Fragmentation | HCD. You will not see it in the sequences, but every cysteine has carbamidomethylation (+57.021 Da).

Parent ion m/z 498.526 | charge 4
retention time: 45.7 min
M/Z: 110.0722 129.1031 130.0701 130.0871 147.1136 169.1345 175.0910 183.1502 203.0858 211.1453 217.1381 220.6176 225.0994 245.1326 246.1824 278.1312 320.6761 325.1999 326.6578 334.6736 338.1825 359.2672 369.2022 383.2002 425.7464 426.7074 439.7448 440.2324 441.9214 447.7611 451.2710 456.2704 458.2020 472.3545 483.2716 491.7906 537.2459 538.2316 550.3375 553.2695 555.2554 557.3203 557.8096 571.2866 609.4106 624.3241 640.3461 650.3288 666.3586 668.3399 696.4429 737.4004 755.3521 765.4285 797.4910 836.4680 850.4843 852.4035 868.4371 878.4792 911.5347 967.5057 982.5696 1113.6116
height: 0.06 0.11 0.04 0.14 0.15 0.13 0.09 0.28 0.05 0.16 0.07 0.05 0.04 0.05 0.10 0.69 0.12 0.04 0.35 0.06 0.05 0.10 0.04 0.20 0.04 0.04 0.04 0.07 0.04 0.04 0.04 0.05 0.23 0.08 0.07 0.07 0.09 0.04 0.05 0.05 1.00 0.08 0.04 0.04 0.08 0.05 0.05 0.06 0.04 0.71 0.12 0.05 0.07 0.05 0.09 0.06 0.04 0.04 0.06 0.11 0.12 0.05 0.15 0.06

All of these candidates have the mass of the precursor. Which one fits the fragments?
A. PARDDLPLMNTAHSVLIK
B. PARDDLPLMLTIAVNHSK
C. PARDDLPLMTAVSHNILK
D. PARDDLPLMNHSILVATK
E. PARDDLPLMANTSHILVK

PARDDLPLMANTSHILVK, option E. Matches (b and y ions) = 17 for A, 15 for B, 15 for C, 15 for D and 23 for E.

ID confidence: 0.99
Fragment assignments: 110.0722 [H immonium]; 129.1031 [y1-H2O]; 130.0871 [y1-NH3]; 147.1136 [y1]; 175.0910 [int MA-CO]; 183.1502 [int LP-CO]; 203.0858 [int MA]; 211.1453 [int LP]; 217.1381 [int LM-CO]; 220.6176 [b4^2+]; 225.0994 [int SH]; 245.1326 [int LM]; 246.1824 [y2]; 278.1312 [b5^2+]; 325.1999 [b3]; 334.6736 [b6^2+]; 338.1825 [int SHI]; 359.2672 [y3]; 383.2002 [b7^2+]; 439.7448 [b8^2+]; 440.2324 [b4]; 441.9214 [y12^3+]; 447.7611 [y8-NH3^2+]; 451.2710 [int SHIL]; 456.2704 [y8^2+]; 458.2020 [int ARDD]; 472.3545 [y4]; 483.2716 [y9-NH3^2+]; 491.7906 [y9^2+]; 537.2459 [b5-H2O]; 538.2316 [b5-NH3]; 555.2554 [b5]; 609.4106 [y5]; 640.3461 [a6]; 650.3288 [b6-H2O]; 668.3399 [b6]; 696.4429 [y6]; 797.4910 [y7]; 850.4843 [a8]; 878.4792 [b8]; 911.5347 [y8]; 982.5696 [y9]; 1113.6116 [y10]